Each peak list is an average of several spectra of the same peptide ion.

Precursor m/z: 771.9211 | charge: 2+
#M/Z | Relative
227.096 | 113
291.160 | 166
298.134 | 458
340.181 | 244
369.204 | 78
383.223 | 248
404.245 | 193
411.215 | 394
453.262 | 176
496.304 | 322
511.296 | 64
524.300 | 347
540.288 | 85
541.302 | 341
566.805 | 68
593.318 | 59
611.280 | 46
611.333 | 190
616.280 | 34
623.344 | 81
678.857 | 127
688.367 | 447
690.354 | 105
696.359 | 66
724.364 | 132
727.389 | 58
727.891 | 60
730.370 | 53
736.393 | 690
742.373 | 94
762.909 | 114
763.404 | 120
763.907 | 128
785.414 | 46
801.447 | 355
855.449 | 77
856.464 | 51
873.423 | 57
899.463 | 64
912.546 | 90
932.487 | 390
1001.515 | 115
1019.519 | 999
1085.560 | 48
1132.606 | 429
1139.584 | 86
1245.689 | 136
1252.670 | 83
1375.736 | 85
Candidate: APELLSMLFHLGSK (secure, 99%)
Modifications: none
Ions assigned:
y(3): 291.160
y(4): 404.245
y(5): 541.302
y(6): 688.367
y(7): 801.447
y(8): 932.487
y(9): 1019.519
y(10): 1132.606
y(10)++: 566.805
y(11): 1245.689
y(11)++: 623.344
y(13)++: 736.393
b(3): 298.134
b(4): 411.215
b(5): 524.300
b(6): 611.333
b(7): 742.373
b(8): 855.449
b(10): 1139.584
b(11): 1252.670
y(9)-H2O: 1001.515
y(12)-H2O++: 678.857
y(13)-H2O++: 727.389
y(13)-NH3++: 727.891
b(6)-H2O: 593.318
b(7)-H2O: 724.364
a(4): 383.223
a(5): 496.304
p-H2O++: 762.909
p-NH3++: 763.404
PE internal: 227.096
PEL internal: 340.181
PELL internal: 453.262
LFHL internal: 511.296
PELLS internal: 540.288
p-NH3++ isotope: 763.907
b(8) isotope: 856.464

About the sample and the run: In terms of species, the sample is from Zea mays. Fragmented using CID.